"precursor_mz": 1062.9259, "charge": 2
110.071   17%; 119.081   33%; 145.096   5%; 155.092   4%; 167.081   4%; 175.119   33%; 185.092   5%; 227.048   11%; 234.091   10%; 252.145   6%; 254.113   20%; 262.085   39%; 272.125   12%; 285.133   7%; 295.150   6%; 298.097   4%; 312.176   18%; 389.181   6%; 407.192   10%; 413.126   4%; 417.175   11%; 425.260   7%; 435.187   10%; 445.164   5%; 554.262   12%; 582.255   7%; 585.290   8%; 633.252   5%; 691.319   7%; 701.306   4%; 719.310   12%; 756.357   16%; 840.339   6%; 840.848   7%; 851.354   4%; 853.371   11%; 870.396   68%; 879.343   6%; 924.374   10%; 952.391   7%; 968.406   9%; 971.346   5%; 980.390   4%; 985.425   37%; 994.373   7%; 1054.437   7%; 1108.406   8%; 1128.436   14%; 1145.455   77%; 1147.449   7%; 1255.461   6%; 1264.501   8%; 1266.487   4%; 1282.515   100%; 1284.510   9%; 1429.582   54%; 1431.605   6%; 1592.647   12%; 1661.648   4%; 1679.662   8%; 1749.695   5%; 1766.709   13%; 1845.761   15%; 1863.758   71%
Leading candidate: TC[Carbamidomethyl]PSSYFHC[Carbamidomethyl]DNGNC[Carbamidomethyl]IHR (prob. 99%)
Modifications: carbamidomethylation on C2, carbamidomethylation on C9 and carbamidomethylation on C14
Calculated monoisotopic mass: 2123.8360 Da
Mass error: +0.6 ppm
Cleavages seen: 14 of 16
Neutral mass: 2123.837 Da
Stretches of unproven order: T1-C2, G12-N13
What each peak is: 110.071 = imm. H | 167.081 = internal PS-H2O | 175.119 = y1 | 185.092 = internal PS | 234.091 = a2 | 254.113 = internal PSS-H2O | 262.085 = b2 | 272.125 = internal PSS | 285.133 = internal FH | 295.150 = y2-NH3 | 298.097 = internal HC[Carbamidomethyl] | 312.176 = y2 | 413.126 = internal HC[Carbamidomethyl]D | 425.260 = y3 | 435.187 = internal PSSY | 445.164 = internal FHC[Carbamidomethyl] | 582.255 = internal PSSYF | 585.290 = y4 | 633.252 = y10-NH3^2 | 719.310 = internal PSSYFH | 756.357 = y6 | 840.339 = y13^2 | 840.848 = y13^2 13C | 853.371 = y7-NH3 | 870.396 = y7 | 952.391 = a8 | 968.406 = y8-NH3 | 980.390 = b8 | 985.425 = y8 | 1128.436 = y9-NH3 | 1145.455 = y9 | 1264.501 = y10-H2O | 1282.515 = y10 | 1429.582 = y11 | 1592.647 = y12 | 1679.662 = y13 | 1749.695 = y14-NH3 | 1766.709 = y14 | 1845.761 = y15-H2O | 1863.758 = y15

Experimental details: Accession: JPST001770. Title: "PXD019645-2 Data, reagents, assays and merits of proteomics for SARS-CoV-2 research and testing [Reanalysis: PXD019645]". Digestion was done with trypsin. Spectra from Orbitrap Fusion Lumos.